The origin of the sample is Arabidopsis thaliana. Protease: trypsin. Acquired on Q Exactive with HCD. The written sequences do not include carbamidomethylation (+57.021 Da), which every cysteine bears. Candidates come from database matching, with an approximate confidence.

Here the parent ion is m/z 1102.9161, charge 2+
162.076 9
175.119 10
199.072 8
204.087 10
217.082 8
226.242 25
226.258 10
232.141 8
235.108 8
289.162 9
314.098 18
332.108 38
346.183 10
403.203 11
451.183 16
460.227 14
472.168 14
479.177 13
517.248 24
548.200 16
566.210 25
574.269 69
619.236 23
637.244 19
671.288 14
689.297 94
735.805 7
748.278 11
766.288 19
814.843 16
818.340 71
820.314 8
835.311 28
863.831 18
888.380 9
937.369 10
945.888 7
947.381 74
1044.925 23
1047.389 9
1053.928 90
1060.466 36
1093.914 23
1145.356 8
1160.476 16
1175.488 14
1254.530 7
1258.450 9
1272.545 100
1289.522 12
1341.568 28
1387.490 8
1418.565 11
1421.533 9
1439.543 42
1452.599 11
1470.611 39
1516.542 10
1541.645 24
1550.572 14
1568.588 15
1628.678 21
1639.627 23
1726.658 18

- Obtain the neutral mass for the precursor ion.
  Take the m/z, subtract 1.00728, multiply what remains by 2, and you get 2203.818 Da.

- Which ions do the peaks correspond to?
    175.119 y1
  232.141 y2
  289.162 y3
  346.183 y4
  403.203 y5
  460.227 y6
  517.248 y7
  574.269 y8
  689.297 y9
  818.340 y10
  947.381 y11
  1060.466 y12
  1175.488 y13
  1272.545 y14
  1439.543 y15
  1568.588 y16
  1639.627 y17
  820.314 y17²⁺
  1726.658 y18
  863.831 y18²⁺
  937.369 y19²⁺
  217.082 b2
  332.108 b3
  479.177 b4
  566.210 b5
  637.244 b6
  766.288 b7
  1258.450 b11
  1387.490 b12
  1516.542 b13
  671.288 y9-H2O
  1254.530 y14-H2O
  1341.568 y15-H3PO4
  1421.533 y15-H2O
  1470.611 y16-H3PO4
  1550.572 y16-H2O
  735.805 y16-H3PO4²⁺
  1541.645 y17-H3PO4
  1628.678 y18-H3PO4
  814.843 y18-H3PO4²⁺
  888.380 y19-H3PO4²⁺
  945.888 y20-H3PO4²⁺
  199.072 b2-H2O
  314.098 b3-H2O
  548.200 b5-H2O
  619.236 b6-H2O
  748.278 b7-H2O
  835.311 b8-H3PO4
  1047.389 b10-H3PO4
  1160.476 b11-H3PO4
  1289.522 b12-H3PO4
  1418.565 b13-H3PO4
  451.183 a4
  1053.928 prec-H3PO4²⁺
  1093.914 prec-H2O²⁺
  235.108 internal FS

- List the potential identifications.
  DTDFSAES(+79.97)PDLEEDGGGGGGGR
Conf.: 0.99

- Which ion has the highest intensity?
  m/z 1272.545 is due to y14, that is, the last 14 residues (PDLEEDGGGGGGGR), charge 1+.

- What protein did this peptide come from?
  Probable transcription factor At5g28040 (At5g28040, F4K5T4), residues 7 to 28 (shared; other genes: 3).

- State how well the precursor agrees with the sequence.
  Theoretical m/z = 1102.9162, thus error = -0.1 ppm.